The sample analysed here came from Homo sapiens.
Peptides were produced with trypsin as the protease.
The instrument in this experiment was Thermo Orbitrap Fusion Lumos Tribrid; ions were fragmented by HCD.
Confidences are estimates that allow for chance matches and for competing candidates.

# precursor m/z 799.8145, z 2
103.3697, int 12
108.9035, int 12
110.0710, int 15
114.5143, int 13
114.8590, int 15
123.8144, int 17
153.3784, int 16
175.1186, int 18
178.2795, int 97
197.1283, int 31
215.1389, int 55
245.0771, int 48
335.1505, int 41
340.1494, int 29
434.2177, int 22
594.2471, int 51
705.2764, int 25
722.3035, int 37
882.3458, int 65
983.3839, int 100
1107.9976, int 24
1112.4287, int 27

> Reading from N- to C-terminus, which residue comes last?
R (arginine).

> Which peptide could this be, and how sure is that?
ELDEETC(cam)QC(cam)VC(cam)R [firm]

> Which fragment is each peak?
175.1186 y1; 335.1505 y2; 434.2177 y3; 594.2471 y4; 722.3035 y5; 882.3458 y6; 983.3839 y7; 1112.4287 y8; 705.2764 y5-NH3; 340.1494 b3-H2O; 215.1389 a2; 245.0771 int. DE

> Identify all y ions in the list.
y1, y2, y3, y4, y5, y6, y7 and y8.

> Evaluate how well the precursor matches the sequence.
theoretical_mz=799.8158; error=-1.6 ppm.